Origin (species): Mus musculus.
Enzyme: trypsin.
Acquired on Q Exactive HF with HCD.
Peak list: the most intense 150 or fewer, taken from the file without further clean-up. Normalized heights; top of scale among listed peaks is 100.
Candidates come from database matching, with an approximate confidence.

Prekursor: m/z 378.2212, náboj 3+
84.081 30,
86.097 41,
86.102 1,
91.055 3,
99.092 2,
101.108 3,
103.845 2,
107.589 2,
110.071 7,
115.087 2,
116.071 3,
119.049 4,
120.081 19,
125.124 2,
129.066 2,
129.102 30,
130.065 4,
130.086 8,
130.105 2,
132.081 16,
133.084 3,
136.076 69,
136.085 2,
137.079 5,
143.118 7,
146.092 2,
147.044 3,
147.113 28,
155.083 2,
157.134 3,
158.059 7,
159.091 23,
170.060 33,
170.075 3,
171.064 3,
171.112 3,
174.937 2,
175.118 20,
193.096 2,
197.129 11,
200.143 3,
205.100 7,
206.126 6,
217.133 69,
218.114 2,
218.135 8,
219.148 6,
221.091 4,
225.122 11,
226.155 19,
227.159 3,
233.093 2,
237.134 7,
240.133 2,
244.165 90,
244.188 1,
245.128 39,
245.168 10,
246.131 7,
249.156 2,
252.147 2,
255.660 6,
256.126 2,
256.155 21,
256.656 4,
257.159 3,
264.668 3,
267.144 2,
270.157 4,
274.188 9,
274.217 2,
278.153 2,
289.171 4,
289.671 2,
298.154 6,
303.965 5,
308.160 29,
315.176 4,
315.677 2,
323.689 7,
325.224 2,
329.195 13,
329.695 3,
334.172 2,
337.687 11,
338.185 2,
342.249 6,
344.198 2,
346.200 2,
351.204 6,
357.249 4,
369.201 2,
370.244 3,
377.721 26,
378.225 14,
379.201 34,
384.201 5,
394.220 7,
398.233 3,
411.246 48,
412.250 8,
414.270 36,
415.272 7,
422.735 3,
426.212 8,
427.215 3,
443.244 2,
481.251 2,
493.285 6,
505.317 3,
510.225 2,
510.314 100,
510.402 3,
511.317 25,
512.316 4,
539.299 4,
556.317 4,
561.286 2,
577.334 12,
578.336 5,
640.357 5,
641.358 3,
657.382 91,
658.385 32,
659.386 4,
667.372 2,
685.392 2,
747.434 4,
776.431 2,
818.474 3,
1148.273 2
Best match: WKAGLYGLPK - near certain, 99%
PTMs: none
Calculated monoisotopic mass: 1131.6441 Da
Share of listed intensity explained: 34%
Order not fixed by the main ion series: W1-K2
Peak assignments:
m/z 244.165: y2
m/z 136.076: Y immonium
m/z 86.097: L/I immonium
m/z 414.270: y4
m/z 84.081: K-NH3 immonium
m/z 129.102: y1-H2O
m/z 147.113: y1
m/z 159.091: W immonium
m/z 226.155: y2-H2O
m/z 577.334: y5
m/z 245.168: y2 iso1
m/z 426.212: b4-NH3
m/z 130.086: y1-NH3
m/z 415.272: y4 iso1
m/z 298.154: b2-NH3
m/z 137.079: Y immonium iso1
m/z 578.336: y5 iso1
m/z 289.171: y5^2+
m/z 357.249: y3
m/z 539.299: b5-NH3
m/z 556.317: b5
m/z 747.434: y7
m/z 818.474: y8
m/z 370.244: internal KAGL
m/z 101.108: K immonium
m/z 257.159: internal KAG
m/z 227.159: y2-H2O iso1
m/z 427.215: b4-NH3 iso1
m/z 443.244: b4
m/z 289.671: y5^2+ iso1
m/z 130.105: y1-H2O iso1